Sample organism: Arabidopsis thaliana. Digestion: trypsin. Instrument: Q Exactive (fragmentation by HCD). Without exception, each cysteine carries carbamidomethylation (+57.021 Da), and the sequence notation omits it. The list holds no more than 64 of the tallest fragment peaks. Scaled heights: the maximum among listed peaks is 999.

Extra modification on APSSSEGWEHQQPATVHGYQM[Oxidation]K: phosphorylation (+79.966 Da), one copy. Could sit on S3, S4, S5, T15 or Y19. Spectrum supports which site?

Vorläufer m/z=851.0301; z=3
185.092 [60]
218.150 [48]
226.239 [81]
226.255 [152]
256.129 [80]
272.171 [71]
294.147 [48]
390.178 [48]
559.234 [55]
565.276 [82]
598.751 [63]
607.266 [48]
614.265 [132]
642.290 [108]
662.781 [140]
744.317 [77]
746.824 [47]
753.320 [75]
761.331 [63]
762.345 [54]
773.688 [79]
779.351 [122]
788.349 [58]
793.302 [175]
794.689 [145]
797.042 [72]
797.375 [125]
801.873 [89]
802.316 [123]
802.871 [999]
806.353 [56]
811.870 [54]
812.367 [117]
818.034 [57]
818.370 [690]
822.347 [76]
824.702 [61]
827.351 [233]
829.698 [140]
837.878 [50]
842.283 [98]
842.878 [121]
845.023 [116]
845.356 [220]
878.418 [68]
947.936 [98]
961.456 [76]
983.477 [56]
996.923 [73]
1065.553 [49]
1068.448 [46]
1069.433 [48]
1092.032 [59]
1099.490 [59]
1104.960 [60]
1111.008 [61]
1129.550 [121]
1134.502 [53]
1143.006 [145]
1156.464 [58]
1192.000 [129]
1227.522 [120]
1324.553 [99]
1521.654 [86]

The modification must be on T15, not on Y19, to fit y5 at 642.290, y6 at 779.351 and y7 at 878.418. Compatible with y10²⁺ at 614.265, b12²⁺ at 662.781 and y10 at 1227.522: T15. Not compatible: S5. The ions y10²⁺ at 614.265, b12²⁺ at 662.781 and y10 at 1227.522 fit T15 and not S4. The modification lies on T15, hence APSSSEGWEHQQPAT[Phospho]VHGYQM[Oxidation]K.

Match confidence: 99%
Ion assignments: 818.370 (precursor-H3PO4³⁺); 827.351 (y21³⁺); 845.356 (precursor-NH3³⁺); 1143.006 (y20-H3PO4²⁺); 829.698 (precursor-CH4SO³⁺); 662.781 (b12²⁺); 614.265 (y10²⁺); 1192.000 (y20²⁺); 779.351 (y6); 1129.550 (y10-H3PO4); 1227.522 (y10); 845.023 (precursor-H2O³⁺); 642.290 (y5); 1324.553 (b12); 947.936 (y16-H3PO4²⁺); 565.276 (y10-H3PO4²⁺); 256.129 (b3); 961.456 (y8-H3PO4); 996.923 (y16²⁺); 878.418 (y7); 598.751 (b11²⁺); 185.092 (internal-PS); 1104.960 (y18²⁺); 1099.490 (y19-H3PO4²⁺); 788.349 (b15-H3PO4²⁺); 559.234 (b6); 837.878 (b16-H3PO4²⁺); 294.147 (y2); 390.178 (y6²⁺); 746.824 (b14²⁺)